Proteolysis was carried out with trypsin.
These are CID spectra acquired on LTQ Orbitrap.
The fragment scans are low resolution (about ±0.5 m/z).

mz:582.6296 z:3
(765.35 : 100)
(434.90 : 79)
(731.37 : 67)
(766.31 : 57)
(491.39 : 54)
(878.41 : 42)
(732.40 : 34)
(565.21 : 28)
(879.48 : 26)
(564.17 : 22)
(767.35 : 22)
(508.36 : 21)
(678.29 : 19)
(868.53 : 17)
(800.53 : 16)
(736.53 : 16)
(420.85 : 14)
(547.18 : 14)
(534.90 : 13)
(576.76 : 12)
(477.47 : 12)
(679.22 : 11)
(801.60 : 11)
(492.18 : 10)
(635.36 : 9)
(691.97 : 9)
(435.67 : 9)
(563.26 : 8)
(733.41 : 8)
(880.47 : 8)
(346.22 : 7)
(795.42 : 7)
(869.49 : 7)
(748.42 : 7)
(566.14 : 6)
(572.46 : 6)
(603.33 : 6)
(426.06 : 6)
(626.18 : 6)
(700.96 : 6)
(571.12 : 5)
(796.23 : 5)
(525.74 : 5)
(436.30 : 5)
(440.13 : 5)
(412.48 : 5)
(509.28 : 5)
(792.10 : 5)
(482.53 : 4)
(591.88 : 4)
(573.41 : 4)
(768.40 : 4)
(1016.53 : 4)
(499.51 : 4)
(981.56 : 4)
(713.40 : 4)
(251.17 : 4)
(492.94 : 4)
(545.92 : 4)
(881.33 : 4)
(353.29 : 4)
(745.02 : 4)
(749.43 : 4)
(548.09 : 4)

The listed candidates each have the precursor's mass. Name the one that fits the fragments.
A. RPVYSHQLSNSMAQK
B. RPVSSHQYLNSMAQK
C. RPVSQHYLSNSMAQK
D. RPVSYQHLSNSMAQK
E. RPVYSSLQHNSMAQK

D
Looking at matched b and y ions, we get 21 for A, 14 for B, 19 for C, 23 for D and 14 for E.

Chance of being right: 99%
Peak annotations: y7 (765.35), b7 2+ (434.90), b6 (731.37), y7 M+1 (766.31), b8 2+ (491.39), y8 (878.41), b6 M+1 (732.40), y8 M+1 (879.48), y5 (564.17), y9 2+ (508.36), y6 (678.29), b7 (868.53), b14 2+ (800.53), b13 2+ (736.53), y5-NH3 (547.18), b9 2+ (534.90), prec-H2O 3+ (576.76), b11 2+ (635.36), b12-H2O 2+ (691.97), y10-H2O 2+ (563.26), y3 (346.22), y14 2+ (795.42), b7 M+1 (869.49), y10 2+ (572.46), b5 (603.33), b12 2+ (700.96), b10 2+ (591.88), b8 (981.56), b6-H2O (713.40), b3 (353.29), y5-NH3 M+1 (548.09)